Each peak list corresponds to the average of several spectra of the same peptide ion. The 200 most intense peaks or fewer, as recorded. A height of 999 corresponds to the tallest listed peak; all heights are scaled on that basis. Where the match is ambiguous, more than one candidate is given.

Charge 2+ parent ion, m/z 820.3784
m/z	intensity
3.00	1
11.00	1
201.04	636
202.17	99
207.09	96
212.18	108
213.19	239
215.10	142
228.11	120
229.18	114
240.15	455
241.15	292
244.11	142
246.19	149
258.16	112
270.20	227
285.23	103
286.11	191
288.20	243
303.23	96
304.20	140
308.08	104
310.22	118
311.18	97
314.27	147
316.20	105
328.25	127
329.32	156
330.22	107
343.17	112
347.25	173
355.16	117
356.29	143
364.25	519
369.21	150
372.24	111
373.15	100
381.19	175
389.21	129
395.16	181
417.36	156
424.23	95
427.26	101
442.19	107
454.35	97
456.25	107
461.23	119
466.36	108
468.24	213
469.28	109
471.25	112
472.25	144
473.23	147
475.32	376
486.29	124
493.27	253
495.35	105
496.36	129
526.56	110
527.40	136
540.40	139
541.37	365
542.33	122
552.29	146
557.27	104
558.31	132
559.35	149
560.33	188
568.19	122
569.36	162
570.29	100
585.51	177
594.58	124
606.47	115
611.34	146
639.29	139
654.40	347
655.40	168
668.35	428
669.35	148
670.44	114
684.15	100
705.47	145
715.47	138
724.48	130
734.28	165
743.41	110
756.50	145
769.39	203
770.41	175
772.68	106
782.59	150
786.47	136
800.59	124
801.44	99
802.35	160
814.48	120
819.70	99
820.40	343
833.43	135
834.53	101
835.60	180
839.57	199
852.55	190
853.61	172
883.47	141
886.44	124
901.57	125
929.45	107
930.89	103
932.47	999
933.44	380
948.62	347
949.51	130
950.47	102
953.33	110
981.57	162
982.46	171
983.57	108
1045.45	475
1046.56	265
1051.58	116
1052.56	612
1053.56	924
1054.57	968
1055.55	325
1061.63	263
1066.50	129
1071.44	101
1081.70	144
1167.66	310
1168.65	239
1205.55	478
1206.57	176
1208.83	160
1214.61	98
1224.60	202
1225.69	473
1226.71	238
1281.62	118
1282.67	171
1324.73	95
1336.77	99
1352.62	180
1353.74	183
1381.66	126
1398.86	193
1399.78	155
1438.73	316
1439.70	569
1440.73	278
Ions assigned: b2 = 201.04; b3-18 = 270.20; b3 = 288.20; y3-17 = 364.25; y3 = 381.19; b4-18 = 417.36; y4 = 541.37; y4 isotope = 542.33; y5 = 654.40; y5 isotope = 655.40; y6 = 769.39; y7 = 932.47; y7 isotope = 933.44; y8 = 1045.45; y8 isotope = 1046.56; y9 = 1205.55; y9 isotope = 1206.57; y10 = 1352.62; y10 isotope = 1353.74; y11 = 1439.70; y11 isotope = 1440.73
Potential peptides:
* SLSFC(+57.02)IYDIC(+57.02)YAK - 99%
Modified residues: carbamidomethylation on C5 and carbamidomethylation on C10 | Elemental formula: C74H110N16O22S2 | Theoretical neutral mass: 1638.7422 Da | Backbone bonds with an ion: 9 of 12 | From protein: S-adenosylmethionine decarboxylase proenzyme (speD, P0A7F6) | Protein positions: 15-27 | Protein's organism: Escherichia coli | Order not fixed by the main ion series: S1-L2, Y11-K13

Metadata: Sample organism: Escherichia coli. Fragmentation type: HCD. Fragment m/z values are accurate only to about 0.5.